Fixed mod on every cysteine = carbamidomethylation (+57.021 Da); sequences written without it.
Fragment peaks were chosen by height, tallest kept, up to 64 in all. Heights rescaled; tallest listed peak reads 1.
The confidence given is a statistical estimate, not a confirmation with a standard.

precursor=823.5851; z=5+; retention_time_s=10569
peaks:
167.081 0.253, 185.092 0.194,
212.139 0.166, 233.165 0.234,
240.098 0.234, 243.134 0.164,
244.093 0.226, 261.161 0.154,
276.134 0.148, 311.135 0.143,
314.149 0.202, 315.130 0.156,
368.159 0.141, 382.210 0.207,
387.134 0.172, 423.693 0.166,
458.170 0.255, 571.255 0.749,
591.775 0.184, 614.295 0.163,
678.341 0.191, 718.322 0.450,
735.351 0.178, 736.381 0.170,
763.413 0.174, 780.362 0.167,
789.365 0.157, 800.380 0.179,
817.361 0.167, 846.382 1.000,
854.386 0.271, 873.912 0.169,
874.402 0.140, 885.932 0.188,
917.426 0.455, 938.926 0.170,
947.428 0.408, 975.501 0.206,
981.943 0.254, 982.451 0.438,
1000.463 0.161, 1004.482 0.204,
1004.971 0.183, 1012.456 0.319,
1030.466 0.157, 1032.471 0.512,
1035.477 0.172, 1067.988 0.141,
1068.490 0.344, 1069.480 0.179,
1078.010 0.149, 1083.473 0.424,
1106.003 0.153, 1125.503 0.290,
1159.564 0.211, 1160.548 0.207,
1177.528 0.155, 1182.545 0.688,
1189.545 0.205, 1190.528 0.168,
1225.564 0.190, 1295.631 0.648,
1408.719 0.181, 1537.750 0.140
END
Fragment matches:
- a2, 233.165
- GGE internal, 244.093
- b2, 261.161
- AGAD internal, 315.130
- y6^2+, 382.210
- b11^2+, 591.775
- b5, 614.295
- y12^2+, 678.341
- y6, 763.413
- y14^2+, 800.380
- y15^2+, 873.912
- y16^2+, 917.426
- y8, 975.501
- y17^2+, 981.943
- y17^2+ 13C, 982.451
- y18^2+, 1032.471
- y19^2+, 1067.988
- y19^2+ 13C, 1068.490
- b10, 1083.473
- y20^2+, 1125.503
- b11, 1182.545
- y22^2+, 1189.545
- b12, 1295.631
- b13, 1408.719
- b14, 1537.750
Putative peptide: FLSEHPGGEEVLLEQAGADATESFEDVGHSPDAREM[+15.9949]LK, probability 90%
Mass error: -0.4 ppm; Explained intensity: 43%; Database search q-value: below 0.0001; Organism: Mus musculus; Residues the ladder does not order: F1-L2, S3-H5, P6-E10, Q15-A16, G17-A18, E25-D26, V27-S30, P31-D32, A33-K38

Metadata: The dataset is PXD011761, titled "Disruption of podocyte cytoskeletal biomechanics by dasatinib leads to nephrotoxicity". Sample source (organism): Mus musculus. Experimental condition: strain: conditionally immortalized mouse podocyte line; material: differentiated podocytes (cultured cells); treatment: dasatinib; dose: 2 µM; time: 1 h treatment; extract: phosphotyrosine immunoprecipitation, in-gel trypsin digest. The proteins were cleaved with trypsin. Instrument used: Q Exactive.